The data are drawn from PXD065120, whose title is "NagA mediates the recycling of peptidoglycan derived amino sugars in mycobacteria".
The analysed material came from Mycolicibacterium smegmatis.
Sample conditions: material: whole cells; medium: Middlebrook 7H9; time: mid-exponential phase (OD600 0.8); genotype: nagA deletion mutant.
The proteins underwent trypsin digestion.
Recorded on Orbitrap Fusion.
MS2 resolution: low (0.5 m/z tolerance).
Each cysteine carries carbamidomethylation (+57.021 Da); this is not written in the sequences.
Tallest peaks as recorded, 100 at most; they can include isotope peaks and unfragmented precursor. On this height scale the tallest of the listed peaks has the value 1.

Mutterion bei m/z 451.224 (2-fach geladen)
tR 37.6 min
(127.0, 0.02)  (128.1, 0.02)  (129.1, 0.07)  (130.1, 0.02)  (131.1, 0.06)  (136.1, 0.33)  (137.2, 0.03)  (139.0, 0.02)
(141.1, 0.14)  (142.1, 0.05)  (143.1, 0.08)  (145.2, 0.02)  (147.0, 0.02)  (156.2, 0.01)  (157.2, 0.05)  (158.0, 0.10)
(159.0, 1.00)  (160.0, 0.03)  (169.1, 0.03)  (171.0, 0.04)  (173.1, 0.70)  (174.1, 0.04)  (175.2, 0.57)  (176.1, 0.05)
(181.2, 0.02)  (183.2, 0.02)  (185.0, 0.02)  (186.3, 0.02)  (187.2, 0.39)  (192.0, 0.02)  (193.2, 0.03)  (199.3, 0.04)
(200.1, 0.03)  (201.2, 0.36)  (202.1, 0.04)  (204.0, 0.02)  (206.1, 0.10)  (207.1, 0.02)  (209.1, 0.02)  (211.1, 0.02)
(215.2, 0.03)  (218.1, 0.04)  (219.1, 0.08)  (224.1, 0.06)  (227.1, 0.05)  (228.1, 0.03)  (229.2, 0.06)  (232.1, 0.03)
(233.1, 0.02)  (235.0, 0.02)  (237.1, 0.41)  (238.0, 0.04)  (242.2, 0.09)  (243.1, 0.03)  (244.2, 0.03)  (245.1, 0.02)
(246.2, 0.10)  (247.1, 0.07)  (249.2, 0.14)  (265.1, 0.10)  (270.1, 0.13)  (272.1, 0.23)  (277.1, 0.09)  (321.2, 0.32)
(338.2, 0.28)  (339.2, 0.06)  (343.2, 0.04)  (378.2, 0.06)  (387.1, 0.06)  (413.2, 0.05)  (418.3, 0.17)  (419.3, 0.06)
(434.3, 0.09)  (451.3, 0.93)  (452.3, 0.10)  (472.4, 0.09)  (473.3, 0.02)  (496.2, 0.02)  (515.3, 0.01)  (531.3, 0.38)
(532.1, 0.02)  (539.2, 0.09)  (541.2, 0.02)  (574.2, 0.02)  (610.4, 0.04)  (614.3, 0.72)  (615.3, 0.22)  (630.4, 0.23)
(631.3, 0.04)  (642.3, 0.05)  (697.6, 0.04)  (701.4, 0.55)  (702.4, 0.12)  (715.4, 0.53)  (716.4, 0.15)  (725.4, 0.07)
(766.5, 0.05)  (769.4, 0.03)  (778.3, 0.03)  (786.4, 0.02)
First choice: DATYLYR, very likely
PTMs: none | Monoisotopic mass: 900.4341 Da | Share of listed intensity explained: 40% | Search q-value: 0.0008 | Measured neutral mass: 900.433 Da
Assignments: 136.1 immonium Y | 157.2 y1-H2O | 158.0 y1-NH3 | 159.0 a2 | 169.1 b2-H2O | 175.2 y1 | 187.2 b2 | 270.1 b3-H2O | 321.2 y2-NH3 | 338.2 y2 | 434.3 y3-NH3 | 614.3 y4 | 615.3 y4+i | 715.4 y5 | 716.4 y5+i | 769.4 y6-NH3